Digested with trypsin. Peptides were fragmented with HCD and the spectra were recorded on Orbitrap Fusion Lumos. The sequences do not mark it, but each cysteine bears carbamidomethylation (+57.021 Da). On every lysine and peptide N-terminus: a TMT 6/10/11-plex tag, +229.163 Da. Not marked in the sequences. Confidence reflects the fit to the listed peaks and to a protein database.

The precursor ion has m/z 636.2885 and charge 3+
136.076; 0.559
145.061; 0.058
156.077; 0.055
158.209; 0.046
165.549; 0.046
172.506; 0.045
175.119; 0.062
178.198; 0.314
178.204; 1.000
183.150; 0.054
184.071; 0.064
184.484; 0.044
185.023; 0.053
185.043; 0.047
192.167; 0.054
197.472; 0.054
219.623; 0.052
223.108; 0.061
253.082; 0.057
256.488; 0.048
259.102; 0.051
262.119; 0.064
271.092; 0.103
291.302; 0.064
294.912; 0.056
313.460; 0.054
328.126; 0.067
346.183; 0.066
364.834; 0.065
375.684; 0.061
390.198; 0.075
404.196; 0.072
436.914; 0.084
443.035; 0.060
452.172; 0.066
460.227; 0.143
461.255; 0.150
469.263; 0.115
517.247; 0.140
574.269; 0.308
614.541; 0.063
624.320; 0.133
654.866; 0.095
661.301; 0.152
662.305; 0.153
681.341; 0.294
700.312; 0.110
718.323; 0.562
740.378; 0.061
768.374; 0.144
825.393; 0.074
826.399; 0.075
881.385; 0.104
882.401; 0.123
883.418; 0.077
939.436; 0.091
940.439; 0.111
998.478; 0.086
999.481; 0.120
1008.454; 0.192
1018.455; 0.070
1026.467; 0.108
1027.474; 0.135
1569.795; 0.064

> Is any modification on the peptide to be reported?
Nope.

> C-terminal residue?
Arginine, i.e. R.

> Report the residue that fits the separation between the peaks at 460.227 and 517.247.
The interval measures 57.020 and matches glycine (G), residue mass 57.021.

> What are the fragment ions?
y1 (175.119), y4 (346.183), y6 (460.227), y7 (517.247), y8 (574.269), y9 (661.301), y10 (718.323), y11 (881.385), b3 (461.255), b4 (624.320), b5 (681.341), b6 (768.374), b7 (825.393), b9 (939.436), b10 (1026.467), y10-H2O (700.312), b10-H2O (1008.454), a6 (740.378), a10 (998.478), internal GS (145.061), internal GSGG (259.102), Y immonium (136.076), b7 M+1 (826.399), b10 M+1 (1027.474)

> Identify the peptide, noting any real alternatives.
  GSSYGSGGGSYGSGGGGGGGR, 99%

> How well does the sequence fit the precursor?
The calculated m/z equals 636.2874; accordingly, the error equals +1.7 ppm.

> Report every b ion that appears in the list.
b3, b4, b5, b6, b7, b9 and b10.

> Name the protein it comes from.
Keratin, type II cytoskeletal 1 (KRT1, P04264, Homo sapiens), residues 529 to 549.